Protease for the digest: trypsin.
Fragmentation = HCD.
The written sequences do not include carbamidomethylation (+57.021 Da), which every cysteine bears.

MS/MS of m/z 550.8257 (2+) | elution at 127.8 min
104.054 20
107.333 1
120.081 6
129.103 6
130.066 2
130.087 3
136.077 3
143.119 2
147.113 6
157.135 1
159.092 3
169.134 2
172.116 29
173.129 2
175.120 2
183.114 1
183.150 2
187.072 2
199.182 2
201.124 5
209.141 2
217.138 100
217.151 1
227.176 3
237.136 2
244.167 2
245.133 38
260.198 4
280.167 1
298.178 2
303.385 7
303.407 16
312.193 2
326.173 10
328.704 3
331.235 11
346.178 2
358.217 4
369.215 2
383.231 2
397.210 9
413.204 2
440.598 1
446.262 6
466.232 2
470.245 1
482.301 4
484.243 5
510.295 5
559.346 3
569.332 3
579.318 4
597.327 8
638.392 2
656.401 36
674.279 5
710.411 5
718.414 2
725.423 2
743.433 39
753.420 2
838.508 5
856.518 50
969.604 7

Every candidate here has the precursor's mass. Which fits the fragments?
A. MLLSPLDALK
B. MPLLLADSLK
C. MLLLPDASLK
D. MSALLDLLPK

Select A (MLLSPLDALK). The b and y ion matches total 12 for A, 3 for B, 7 for C and 3 for D.

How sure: 0.99
Annotation: y(1) at 147.11, y(2) at 260.20, y(3) at 331.24, y(4) at 446.26, y(5) at 559.35, y(6) at 656.40, y(6)++ at 328.70, y(7) at 743.43, y(8) at 856.52, y(9) at 969.60, b(2) at 245.13, b(3) at 358.22, y(1)-H2O at 129.10, y(1)-NH3 at 130.09, y(6)-H2O at 638.39, y(7)-H2O at 725.42, y(8)-H2O at 838.51, a(2) at 217.14, internal LS-CO at 173.13, internal LS-H2O at 183.11, internal DA at 187.07, internal LL-CO at 199.18, internal LS at 201.12, internal LL at 227.18, internal LSP-H2O at 280.17, internal LSP at 298.18, internal PLD at 326.17, internal PLDA at 397.21, internal SPLD at 413.20, internal PLDAL at 510.30, immonium M at 104.05